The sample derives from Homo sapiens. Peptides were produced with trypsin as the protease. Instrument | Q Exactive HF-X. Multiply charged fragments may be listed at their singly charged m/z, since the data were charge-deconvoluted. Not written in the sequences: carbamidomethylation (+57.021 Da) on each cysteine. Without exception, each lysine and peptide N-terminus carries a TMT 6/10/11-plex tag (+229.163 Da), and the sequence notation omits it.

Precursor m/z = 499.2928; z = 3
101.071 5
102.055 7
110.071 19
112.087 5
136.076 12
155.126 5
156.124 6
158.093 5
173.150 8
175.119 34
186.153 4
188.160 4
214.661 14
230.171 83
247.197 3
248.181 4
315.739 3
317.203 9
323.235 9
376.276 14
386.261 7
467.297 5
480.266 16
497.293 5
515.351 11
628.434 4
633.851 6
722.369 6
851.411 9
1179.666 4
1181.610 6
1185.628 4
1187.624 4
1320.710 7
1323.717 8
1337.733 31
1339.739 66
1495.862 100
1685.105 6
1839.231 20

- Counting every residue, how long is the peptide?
  It contains 8 residues.

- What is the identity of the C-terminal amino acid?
  Arginine (R)

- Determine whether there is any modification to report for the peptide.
  The answer is no.

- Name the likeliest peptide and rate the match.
  1) SYQNEIKR: 0.99

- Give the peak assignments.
  175.119 [y1] | 323.235 [y3^2] | 1179.666 [y7] | 317.203 [b1] | 480.266 [b2] | 722.369 [b4] | 851.411 [b5] | 158.093 [y1-17] | 515.351 [y2-17] | 628.434 [y3-17] | 1495.862 [precursor] | 101.071 [imm(Q)] | 102.055 [imm(E)] | 112.087 [imm(R-17)] | 136.076 [imm(Y)] | 230.171 [tag ion]

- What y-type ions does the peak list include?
  y1, y3 and y7.

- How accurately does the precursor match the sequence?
  Compared with the calculated m/z (499.2926), the error amounts to +0.4 ppm.

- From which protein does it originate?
  Nesprin-2 (SYNE2, Q8WXH0), residues 4637 to 4644.

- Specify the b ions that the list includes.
  b1, b2, b4 and b5.